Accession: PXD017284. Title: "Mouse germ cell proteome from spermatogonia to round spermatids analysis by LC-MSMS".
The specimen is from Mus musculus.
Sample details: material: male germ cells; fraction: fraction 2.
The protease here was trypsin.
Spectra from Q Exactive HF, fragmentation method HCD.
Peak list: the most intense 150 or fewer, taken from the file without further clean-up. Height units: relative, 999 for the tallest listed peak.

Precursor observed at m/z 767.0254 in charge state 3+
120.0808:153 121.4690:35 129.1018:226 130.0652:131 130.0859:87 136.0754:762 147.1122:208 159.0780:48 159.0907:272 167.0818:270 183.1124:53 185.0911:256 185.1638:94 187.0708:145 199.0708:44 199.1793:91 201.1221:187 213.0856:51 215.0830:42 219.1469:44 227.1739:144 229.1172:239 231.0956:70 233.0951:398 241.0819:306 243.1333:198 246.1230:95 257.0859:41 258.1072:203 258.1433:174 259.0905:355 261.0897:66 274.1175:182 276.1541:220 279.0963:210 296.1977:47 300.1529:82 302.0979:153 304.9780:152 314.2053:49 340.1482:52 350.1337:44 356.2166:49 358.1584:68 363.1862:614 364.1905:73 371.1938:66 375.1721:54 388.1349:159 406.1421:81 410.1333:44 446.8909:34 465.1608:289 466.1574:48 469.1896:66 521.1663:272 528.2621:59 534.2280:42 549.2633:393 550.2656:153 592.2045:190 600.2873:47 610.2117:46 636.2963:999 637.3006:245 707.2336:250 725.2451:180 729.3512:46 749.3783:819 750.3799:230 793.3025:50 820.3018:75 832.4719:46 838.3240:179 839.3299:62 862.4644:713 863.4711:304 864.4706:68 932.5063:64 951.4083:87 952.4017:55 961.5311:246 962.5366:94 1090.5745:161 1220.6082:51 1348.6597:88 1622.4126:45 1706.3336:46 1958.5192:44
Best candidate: EMYDADLLEEEVIISWSEK (confidence 99%)
PTMs: none | Calculated monoisotopic mass: 2298.0613 Da | Share of listed intensity explained: 84% | Bond coverage: 14 of 18 | Protein match: Eukaryotic translation initiation factor 5 (Eif5, P59325) | Location: 337-355
Assignments: y1-H2O (129.10), y2-NH3 2+ (130.07), y1-NH3 (130.09), imm. Y (136.08), y1 (147.11), imm. W (159.09), int IS-H2O (183.11), int DA (187.07), int LL-CO (199.18), int IS (201.12), int LL (227.17), int DL (229.12), int EE-CO (231.10), a2 (233.10), int EE-H2O (241.08), int LE (243.13), int SW-CO (246.12), y2-H2O (258.14), int EE (259.09), b2 (261.09), int SW (274.12), y2 (276.15), int YD (279.10), int IIS-H2O (296.20), int ADL (300.15), int DAD (302.10), int IIS (314.21), int EEV-H2O (340.15), int YDA (350.13), int LLE (356.22), int EEV (358.16), y3 (363.19), y3 13C (364.19), int EEE (388.13), b3-H2O (406.14), int MYD (410.13), int YDAD (465.16), b4-H2O (521.17), y4 (549.26), y4 13C (550.27), b5-H2O (592.20), b5 (610.21), y5 (636.30), y5 13C (637.30), b6-H2O (707.23), b6 (725.25), y6 (749.38), y6 13C (750.38), b7 (838.32), b7 13C (839.33), y7 (862.46), y7 13C (863.47), y7 13C2 (864.47), b8 (951.41), y8 (961.53), y8 13C (962.54), y9 (1090.57), y11 (1348.66)